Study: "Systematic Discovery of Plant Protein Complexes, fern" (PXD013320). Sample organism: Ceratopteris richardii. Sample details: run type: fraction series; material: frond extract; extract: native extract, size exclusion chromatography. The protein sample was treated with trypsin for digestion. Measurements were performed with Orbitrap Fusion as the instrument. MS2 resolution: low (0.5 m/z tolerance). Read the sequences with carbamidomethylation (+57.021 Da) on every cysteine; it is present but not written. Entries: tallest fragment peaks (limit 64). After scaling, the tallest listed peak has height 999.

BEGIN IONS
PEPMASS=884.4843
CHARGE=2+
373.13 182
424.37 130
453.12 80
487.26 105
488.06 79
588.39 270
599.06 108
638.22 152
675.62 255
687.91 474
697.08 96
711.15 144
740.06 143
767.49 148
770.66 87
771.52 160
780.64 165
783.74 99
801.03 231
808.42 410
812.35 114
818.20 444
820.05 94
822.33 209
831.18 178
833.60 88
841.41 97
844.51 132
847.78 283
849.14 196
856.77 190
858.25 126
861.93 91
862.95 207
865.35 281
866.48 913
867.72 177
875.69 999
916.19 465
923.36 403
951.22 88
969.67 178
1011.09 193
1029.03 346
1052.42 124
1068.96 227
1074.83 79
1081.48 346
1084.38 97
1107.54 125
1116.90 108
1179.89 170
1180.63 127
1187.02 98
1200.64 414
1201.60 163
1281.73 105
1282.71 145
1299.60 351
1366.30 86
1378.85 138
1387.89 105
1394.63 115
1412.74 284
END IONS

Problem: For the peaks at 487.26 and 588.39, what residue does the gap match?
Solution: Observed difference: 101.13. Matching residue: threonine (T). Residue mass: 101.05.

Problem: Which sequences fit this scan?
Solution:
1) QVQIVGDDLLVTNPTR - 99%

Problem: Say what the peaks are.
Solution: {"373.13": "y3", "487.26": "y4", "588.39": "y5", "875.69": "prec-H2O^2", "1081.48": "b10", "1180.63": "b11", "1200.64": "y11", "1201.60": "y11+i", "1281.73": "b12", "1282.71": "y12-NH3", "1299.60": "y12", "1412.74": "y13"}

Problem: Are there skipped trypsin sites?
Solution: No.

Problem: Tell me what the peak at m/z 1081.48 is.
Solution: The m/z 1081.48 peak is b10, meaning the first 10 residues (QVQIVGDDLL), charge 1+.

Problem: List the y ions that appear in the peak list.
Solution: y3, y4, y5, y11, y12 and y13.

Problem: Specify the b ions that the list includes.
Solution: b10, b11 and b12.